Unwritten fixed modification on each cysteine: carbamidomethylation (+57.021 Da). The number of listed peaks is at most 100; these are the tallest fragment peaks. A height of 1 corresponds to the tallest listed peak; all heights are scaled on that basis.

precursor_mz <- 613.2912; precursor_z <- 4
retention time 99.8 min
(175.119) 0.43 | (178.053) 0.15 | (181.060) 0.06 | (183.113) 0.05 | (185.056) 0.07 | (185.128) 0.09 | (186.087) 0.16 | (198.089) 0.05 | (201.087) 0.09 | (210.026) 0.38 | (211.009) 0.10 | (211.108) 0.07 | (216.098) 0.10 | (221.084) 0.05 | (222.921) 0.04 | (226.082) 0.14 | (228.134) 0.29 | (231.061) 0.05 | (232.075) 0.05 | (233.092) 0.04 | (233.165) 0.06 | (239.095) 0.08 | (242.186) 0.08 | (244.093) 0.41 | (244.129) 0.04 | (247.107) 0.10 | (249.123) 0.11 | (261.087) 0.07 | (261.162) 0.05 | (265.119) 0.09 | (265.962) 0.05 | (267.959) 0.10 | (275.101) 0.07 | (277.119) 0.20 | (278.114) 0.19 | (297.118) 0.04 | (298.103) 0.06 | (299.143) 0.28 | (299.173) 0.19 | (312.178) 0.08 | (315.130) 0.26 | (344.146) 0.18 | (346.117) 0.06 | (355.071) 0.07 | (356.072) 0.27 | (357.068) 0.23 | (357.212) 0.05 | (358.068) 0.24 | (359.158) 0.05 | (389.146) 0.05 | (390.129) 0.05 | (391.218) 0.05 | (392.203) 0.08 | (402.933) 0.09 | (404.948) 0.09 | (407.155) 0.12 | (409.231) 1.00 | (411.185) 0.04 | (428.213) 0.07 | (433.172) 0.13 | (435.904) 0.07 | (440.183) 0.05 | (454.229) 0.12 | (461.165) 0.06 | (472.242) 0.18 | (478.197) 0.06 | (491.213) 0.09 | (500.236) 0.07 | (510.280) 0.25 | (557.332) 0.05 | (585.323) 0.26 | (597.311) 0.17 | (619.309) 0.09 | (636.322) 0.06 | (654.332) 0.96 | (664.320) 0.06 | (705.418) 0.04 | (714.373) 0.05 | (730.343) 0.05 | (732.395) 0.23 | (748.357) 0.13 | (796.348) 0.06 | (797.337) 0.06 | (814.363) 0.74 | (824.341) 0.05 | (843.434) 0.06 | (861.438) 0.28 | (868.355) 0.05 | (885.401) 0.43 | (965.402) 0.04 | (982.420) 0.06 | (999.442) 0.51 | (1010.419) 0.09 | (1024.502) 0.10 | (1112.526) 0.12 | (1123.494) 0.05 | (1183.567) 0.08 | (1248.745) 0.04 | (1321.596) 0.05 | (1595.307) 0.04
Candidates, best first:
#1 LKDDLFEYNEALNACGSTPHR [0.99]
Molecular formula: C105H160N30O36S
Monoisotopic mass: 2449.1332 Da
Share of listed intensity explained: 70%
Species: Leishmania tarentolae
Neutral mass: 2449.136 Da
Order not shown by the fragments: L1-K2, N9-E10
Annotation: y1 at 175.119, internal AL at 185.128, internal NA at 186.087, internal EA at 201.087, internal NE-CO at 216.098, internal NE-H2O at 226.082, internal LN at 228.134, internal DD at 231.061, internal AC at 232.075, internal LF-CO at 233.165, b2 at 242.186, internal NE at 244.093, internal KD at 244.129, internal FE-CO at 249.123, internal LF at 261.162, internal FE at 277.119, internal YN at 278.114, internal NEA-H2O at 297.118, internal ALN at 299.173, y2 at 312.178, internal NEA at 315.130, internal DDL at 344.146, internal NAC at 346.117, b3 at 357.212, internal KDD at 359.158, internal EYN-H2O at 389.146, y3-H2O at 391.218, y3-NH3 at 392.203, internal EYN at 407.155, y3 at 409.231, internal NEAL at 428.213, internal FEY at 440.183, b4-H2O at 454.229, b4 at 472.242, internal YNEA at 478.197, internal DDLF at 491.213, y4 at 510.280, a5 at 557.332, b5 at 585.323, y5 at 597.311, y6-H2O at 636.322, y6 at 654.332, b6 at 732.395, y7-H2O at 796.348, y7-NH3 at 797.337, y7 at 814.363, b7-H2O at 843.434, b7 at 861.438, y8 at 885.401, y9-NH3 at 982.420, y9 at 999.442, b8 at 1024.502, y10 at 1112.526, y11 at 1183.567, b11-NH3 at 1321.596

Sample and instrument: The study's record names Leishmania tarentolae and Trypanosoma cruzi cruzi. Proteolytic enzyme: trypsin. Fragmentation by HCD; spectra measured on Q Exactive.